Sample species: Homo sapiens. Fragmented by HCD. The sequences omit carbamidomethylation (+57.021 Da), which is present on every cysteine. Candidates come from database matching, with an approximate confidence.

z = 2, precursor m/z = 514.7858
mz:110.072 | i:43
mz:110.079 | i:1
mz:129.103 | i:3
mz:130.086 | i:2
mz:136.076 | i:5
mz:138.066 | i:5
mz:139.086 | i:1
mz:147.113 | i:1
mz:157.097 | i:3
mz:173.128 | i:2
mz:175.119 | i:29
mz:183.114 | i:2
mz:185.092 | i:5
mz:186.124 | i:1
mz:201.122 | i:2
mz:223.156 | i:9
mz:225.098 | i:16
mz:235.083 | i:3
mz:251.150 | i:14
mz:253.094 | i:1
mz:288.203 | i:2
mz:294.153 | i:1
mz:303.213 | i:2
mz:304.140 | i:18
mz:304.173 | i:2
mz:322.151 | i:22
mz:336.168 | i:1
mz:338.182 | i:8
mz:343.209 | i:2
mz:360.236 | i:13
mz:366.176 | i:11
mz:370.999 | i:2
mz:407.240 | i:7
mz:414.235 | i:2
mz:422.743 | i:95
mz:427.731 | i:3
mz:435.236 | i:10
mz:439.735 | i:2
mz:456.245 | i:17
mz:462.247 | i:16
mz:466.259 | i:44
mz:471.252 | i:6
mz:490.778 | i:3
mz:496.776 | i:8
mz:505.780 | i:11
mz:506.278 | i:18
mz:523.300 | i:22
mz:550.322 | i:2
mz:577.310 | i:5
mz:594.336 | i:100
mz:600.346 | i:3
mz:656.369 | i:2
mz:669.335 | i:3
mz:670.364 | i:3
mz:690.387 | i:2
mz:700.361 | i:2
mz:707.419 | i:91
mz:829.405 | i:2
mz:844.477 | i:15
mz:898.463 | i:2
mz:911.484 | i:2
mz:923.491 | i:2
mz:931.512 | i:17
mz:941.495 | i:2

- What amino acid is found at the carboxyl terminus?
  Arginine, R.

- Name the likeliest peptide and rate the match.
  PSHLAYGKR [99%]

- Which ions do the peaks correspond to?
  110.072 [imm. H], 136.076 [imm. Y], 157.097 [a2], 175.119 [y1], 185.092 [b2], 186.124 [int GK], 223.156 [int HL-CO], 225.098 [int SH], 251.150 [int HL], 294.153 [a3], 303.213 [y2], 304.140 [b3-H2O], 322.151 [b3], 338.182 [int SHL], 343.209 [y3-NH3], 360.236 [y3], 407.240 [a4], 422.743 [y7++], 427.731 [b8++], 435.236 [b4], 466.259 [y8++], 505.780 [parent-H2O++], 523.300 [y4], 577.310 [y5-NH3], 594.336 [y5], 669.335 [b6], 690.387 [y6-NH3], 707.419 [y6], 844.477 [y7], 931.512 [y8]

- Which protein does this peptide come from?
  Peptidyl-prolyl cis-trans isomerase FKBP11 (FKBP11, Q9NYL4), residues 114 to 122.